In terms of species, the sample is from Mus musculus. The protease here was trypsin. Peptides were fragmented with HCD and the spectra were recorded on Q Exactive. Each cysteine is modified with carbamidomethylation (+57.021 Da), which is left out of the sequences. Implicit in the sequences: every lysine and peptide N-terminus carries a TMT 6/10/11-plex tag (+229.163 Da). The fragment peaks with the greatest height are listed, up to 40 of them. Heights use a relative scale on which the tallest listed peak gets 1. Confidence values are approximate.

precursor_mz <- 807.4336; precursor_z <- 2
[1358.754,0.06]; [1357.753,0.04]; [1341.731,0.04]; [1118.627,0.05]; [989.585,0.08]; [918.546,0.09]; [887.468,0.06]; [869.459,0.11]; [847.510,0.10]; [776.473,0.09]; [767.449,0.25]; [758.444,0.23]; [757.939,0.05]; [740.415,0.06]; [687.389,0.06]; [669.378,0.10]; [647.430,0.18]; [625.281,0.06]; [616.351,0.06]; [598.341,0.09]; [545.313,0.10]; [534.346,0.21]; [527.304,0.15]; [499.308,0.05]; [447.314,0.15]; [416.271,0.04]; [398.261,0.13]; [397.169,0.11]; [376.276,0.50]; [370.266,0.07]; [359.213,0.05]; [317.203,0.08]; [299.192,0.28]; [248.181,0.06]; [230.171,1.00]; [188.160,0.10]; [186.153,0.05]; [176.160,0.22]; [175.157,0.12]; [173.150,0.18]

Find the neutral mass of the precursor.
By the relation M = (m/z − 1.00728) × 2, M is 1612.853 Da.

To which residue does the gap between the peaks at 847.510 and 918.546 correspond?
It works out to 71.036, which fits alanine (A) (residue mass 71.037).

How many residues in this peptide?
Residues: 11.

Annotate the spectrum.
tag ion at 230.171; y1 at 376.276; b1 at 397.169; b2-H3PO4 at 398.261; y2 at 447.314; b3-H3PO4 at 527.304; y3 at 534.346; b4-H3PO4 at 598.341; b3 at 625.281; y4 at 647.430; b5-H3PO4 at 669.378; b6-H3PO4 at 740.415; precursor-H3PO4++ at 758.444; y5 at 776.473; y6 at 847.510; b7-H3PO4 at 869.459; y7 at 918.546; y8 at 989.585; y9 at 1118.627

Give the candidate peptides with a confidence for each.
S[Phospho]VEAAAELSAK
Estimated confidence: 99%

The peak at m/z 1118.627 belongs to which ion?
m/z 1118.627 represents y9, namely the last 9 residues (EAAAELSAK), charge 1+.

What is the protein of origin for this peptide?
Parathymosin (Ptms, Q9D0J8), residues 5 to 15.

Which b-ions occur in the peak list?
b1 and b3.

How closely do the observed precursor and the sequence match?
Theory gives m/z 807.4312; the error is then +2.9 ppm.